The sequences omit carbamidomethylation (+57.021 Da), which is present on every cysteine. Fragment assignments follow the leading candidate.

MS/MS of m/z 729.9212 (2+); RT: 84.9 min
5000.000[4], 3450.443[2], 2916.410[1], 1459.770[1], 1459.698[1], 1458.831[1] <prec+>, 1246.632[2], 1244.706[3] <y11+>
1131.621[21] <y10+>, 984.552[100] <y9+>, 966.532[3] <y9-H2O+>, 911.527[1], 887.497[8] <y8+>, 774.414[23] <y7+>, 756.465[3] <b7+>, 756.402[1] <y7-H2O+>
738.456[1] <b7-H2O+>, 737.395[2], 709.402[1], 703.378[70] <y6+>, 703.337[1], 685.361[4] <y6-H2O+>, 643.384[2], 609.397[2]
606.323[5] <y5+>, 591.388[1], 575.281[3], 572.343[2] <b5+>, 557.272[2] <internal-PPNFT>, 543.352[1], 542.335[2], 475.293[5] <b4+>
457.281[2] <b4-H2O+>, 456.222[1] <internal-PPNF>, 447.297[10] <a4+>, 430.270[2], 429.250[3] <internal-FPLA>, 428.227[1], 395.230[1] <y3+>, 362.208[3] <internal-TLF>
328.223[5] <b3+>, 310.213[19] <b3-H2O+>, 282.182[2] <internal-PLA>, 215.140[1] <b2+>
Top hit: LTLFPLAPPNFTK
Confidence: confident, 99%
Competing matches: none in contention
Modified residues: none
Chemical formula: C72H111N15O17
Calculated mass: 1457.8282 Da
Error: -0.3 ppm
Backbone bonds with an ion: 8 of 12
Residues the ladder does not order: L1-T2, P9-N10, F11-K13

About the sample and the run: Sample species: Adineta vaga. The protein sample was treated with trypsin for digestion. Instrument used: timsTOF Pro.